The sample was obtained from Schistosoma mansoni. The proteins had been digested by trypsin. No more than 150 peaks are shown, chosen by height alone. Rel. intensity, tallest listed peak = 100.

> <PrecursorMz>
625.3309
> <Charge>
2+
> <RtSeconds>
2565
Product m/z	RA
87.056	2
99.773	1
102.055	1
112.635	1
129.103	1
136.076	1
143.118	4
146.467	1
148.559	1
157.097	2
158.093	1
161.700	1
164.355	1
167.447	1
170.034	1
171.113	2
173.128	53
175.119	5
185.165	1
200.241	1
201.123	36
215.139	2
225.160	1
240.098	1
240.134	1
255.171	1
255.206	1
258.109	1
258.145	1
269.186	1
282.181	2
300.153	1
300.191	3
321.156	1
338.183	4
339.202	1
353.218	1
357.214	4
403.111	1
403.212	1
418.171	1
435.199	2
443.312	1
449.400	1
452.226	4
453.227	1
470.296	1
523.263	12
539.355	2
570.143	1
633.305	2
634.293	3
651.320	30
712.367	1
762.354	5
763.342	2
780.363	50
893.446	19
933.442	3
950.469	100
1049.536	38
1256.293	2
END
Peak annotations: 175.12 = y1 +R | 338.18 = y2 +Y | 452.23 = y3 +N | 523.26 = y4 +A | 651.32 = y5 +Q | 780.36 = y6 +E | 893.45 = y7 +L | 950.47 = y8 +G | 1049.54 = y9 +V | 201.12 = b2 +SL | 300.19 = b3 +V | 357.21 = b4 +G | 470.30 = b5 +L | 158.09 = y1-NH3 | 321.16 = y2-NH3 | 435.20 = y3-NH3 | 634.29 = y5-NH3 | 762.35 = y6-H2O | 763.34 = y6-NH3 | 933.44 = y8-NH3 | 282.18 = b3-H2O | 339.20 = b4-H2O | 173.13 = a2 | 129.10 = int. VG-CO | 143.12 = int. GL-CO | 157.10 = int. VG | 171.11 = int. GL | 240.10 = int. EQ-H2O | 258.11 = int. EQ | 300.15 = int. GLE | 87.06 = immonium N | 102.06 = immonium E | 136.08 = immonium Y | 453.23 = y3 isotope
Putative IDs:
* SLVGLEQANYR, probability 99%
Modified residues: none
Elemental formula: C54H88N16O18
Mass error: +0.8 ppm
Bond coverage: 9 of 10
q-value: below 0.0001
Measured neutral mass: 1248.647 Da